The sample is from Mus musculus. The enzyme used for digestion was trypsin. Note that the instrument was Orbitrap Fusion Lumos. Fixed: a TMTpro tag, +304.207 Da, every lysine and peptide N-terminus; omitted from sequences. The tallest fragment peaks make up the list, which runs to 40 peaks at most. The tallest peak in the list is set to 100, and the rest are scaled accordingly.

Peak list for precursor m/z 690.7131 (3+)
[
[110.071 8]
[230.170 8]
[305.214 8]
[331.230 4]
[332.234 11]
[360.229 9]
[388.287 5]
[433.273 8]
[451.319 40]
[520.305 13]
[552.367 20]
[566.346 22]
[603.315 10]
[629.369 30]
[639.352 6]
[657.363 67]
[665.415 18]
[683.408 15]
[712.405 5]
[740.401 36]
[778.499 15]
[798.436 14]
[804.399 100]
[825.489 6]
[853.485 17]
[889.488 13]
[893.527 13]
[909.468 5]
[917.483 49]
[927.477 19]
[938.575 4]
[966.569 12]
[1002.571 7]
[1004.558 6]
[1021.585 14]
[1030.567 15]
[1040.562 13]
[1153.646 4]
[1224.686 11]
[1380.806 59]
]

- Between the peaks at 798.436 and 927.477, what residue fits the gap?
  Spacing 129.041 -> glutamate (E), residue mass 129.043.

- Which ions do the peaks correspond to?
  451.319 [y1 +K], 552.367 [y2 +T], 683.408 [y3 +M], 798.436 [y4 +D], 927.477 [y5 +E], 1040.562 [y6 +I], 1153.646 [y7 +L], 433.273 [b1 +Q], 520.305 [b2 +S], 657.363 [b3 +H], 804.399 [b4 +M(+15.99)], 917.483 [b5 +L], 1030.567 [b6 +L], 909.468 [y5-H2O], 639.352 [b3-H2O], 740.401 [b4-CH4SO], 853.485 [b5-CH4SO], 966.569 [b6-CH4SO], 629.369 [a3], 889.488 [a5], 1002.571 [a6], 110.071 [imm. H], 305.214 [cleaved tag]

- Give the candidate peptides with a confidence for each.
  QSHM(+15.99)LLIEDMTK
Est. probability: 0.99